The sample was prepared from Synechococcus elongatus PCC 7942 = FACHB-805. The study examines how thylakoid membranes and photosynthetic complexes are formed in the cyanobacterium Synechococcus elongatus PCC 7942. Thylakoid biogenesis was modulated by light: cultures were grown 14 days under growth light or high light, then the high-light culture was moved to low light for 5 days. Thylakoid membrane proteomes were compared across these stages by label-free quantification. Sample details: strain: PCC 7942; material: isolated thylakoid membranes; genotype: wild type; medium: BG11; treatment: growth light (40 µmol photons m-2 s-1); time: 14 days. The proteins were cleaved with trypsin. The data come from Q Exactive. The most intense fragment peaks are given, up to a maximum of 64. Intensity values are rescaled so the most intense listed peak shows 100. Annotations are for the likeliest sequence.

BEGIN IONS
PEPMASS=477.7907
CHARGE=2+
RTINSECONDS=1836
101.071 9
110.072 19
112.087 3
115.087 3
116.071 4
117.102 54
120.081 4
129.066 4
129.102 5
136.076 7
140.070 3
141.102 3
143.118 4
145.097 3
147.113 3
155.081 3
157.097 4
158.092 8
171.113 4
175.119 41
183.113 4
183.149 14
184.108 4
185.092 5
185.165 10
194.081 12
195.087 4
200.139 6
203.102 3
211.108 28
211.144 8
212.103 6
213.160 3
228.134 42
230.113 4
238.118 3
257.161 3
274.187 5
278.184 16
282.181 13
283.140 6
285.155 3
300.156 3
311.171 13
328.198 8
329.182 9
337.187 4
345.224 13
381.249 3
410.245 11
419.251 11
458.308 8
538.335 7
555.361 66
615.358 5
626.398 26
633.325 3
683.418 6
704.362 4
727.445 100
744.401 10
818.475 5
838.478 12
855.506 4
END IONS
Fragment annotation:
175.119: y1
274.187: y2
345.224: y3
458.308: y4
555.361: y5
278.184: y5 2+
626.398: y6
727.445: y7
855.506: y8
228.134: b2
329.182: b3
158.092: y1-NH3
257.161: y2-NH3
328.198: y3-NH3
538.335: y5-NH3
838.478: y8-NH3
419.251: y8-H2O 2+
211.108: b2-NH3
311.171: b3-H2O
200.139: a2
143.118: internal AV-CO
171.113: internal AV
183.149: internal PI-CO
211.144: internal PI
212.103: internal QT-H2O
230.113: internal QT
282.181: internal API
381.249: internal PIAV
101.071: immonium Q
112.087: immonium R-NH3
Peptide matches:
1) VQTAPIAVR	confident, 99%
Mods: none
Theoretical neutral mass: 953.5658 Da
Mass error: +1.1 ppm
Intensity explained: 68%
Cleavages seen: 8 of 8
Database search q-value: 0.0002
Measured neutral mass: 953.567 Da